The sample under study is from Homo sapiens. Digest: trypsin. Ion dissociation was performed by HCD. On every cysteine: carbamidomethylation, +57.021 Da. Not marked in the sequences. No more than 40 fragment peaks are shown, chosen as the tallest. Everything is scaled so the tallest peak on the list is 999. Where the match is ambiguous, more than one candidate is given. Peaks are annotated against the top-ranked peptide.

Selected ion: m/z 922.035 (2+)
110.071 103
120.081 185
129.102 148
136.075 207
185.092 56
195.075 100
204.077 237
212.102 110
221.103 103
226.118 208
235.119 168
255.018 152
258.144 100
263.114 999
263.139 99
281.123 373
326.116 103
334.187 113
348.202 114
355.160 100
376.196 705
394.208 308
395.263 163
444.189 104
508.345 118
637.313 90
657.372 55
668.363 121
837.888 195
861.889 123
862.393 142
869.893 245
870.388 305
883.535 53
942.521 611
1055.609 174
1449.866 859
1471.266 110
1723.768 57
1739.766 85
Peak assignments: 942.521 -> y8; 1055.609 -> y9 +L; 1449.866 -> y13; 281.123 -> b2 +(ac)-TH; 394.208 -> b3 +L; 129.102 -> y1-18; 258.144 -> y2-17; 263.114 -> b2-18; 376.196 -> b3-18; 657.372 -> b6-18; 883.535 -> b8-18; 226.118 -> internal PQ; 348.202 -> internal HLP; 395.263 -> internal LPLA; 508.345 -> internal PLALL; 668.363 -> internal PQTLLD; 110.071 -> H immonium
Proposed sequence: (ac)-THLPLALLPQTLLDQK - probable
Modified residues: acetylation on the N-terminus; Matched intensity: 62%; Neutral mass: 1842.055 Da; Order not shown by the fragments: T1-H2, P4-L7, P9-K16